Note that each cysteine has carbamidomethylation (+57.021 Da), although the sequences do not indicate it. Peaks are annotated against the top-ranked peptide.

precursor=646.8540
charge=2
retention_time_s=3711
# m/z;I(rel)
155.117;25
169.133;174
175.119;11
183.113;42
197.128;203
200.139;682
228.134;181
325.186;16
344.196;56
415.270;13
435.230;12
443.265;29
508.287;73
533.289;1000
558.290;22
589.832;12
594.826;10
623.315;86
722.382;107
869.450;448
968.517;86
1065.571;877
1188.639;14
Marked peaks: 169.133 [int PV-CO] | 175.119 [y1] | 197.128 [int PV] | 200.139 [a2] | 228.134 [b2] | 325.186 [b3] | 344.196 [int PVF] | 435.230 [y7²⁺] | 443.265 [int PVFV] | 508.287 [y4] | 533.289 [y9²⁺] | 558.290 [int PVFVD] | 589.832 [y10²⁺] | 623.315 [y5] | 722.382 [y6] | 869.450 [y7] | 968.517 [y8] | 1065.571 [y9]
Matches: {"NIPVFVDGLYR": "very strong, 99%"}
Chemical formula: C61H93N15O16; Precursor error: +0.8 ppm; Matched intensity: 97%; Cleavages seen: 8 of 10; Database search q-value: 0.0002; Observed mass: 1291.693 Da

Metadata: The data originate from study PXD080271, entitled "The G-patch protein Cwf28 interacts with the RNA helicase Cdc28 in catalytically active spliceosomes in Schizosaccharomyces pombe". The analysed material came from Schizosaccharomyces pombe. The study asks which proteins associate with the essential fission yeast G-patch protein Cwf28, to place it within the spliceosome. Native Cwf28-containing complexes were isolated by tandem affinity purification from a TAP-tagged strain and identified by LC-MS/MS. Two biological replicates were each measured in technical duplicate, with no control pulldown. The sample: strain: h- cwf28-TAP::KanMX4; genotype: Cwf28 C-terminally TAP-tagged; material: tandem affinity purification eluate from cells; treatment: bait: Cwf28-TAP; medium: YE + 5S, 32 °C; extract: tandem affinity purification, tryptic digest. Digested with trypsin. Acquisition details: instrument LTQ Orbitrap Elite, fragmentation HCD.